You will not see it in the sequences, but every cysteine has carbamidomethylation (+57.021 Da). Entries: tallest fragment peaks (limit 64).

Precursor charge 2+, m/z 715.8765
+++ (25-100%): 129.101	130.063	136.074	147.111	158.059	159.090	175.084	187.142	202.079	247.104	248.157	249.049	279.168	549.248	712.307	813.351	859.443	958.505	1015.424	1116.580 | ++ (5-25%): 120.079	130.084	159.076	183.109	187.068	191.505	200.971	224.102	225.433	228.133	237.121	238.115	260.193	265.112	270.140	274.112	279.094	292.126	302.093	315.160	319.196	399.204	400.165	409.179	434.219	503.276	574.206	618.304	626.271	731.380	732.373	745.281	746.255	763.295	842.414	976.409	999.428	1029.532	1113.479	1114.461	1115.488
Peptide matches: {"SNLSAVQIDQDLK": 0.99}
PTMs: none; Molecular formula: C60H103N17O23; Theoretical neutral mass: 1429.7413 Da; Precursor mass error: -2.0 ppm; Bonds covered: 10 of 12
Fragment ions:
m/z 129.101: y1-H2O
m/z 130.084: y1-NH3
m/z 147.111: y1
m/z 202.079: b2
m/z 260.193: y2
m/z 315.160: b3
m/z 503.276: y4
m/z 618.304: y5
m/z 731.380: y6
m/z 842.414: y7-NH3
m/z 859.443: y7
m/z 958.505: y8
m/z 1029.532: y9
m/z 1116.580: y10

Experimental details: Taxon: Arabidopsis thaliana. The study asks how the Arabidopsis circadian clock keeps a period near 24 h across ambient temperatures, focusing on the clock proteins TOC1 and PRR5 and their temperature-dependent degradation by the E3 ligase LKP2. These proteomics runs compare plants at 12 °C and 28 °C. The protease used was trypsin. The peptide ions were fragmented by HCD; the mass spectrometer was Orbitrap Exploris 480.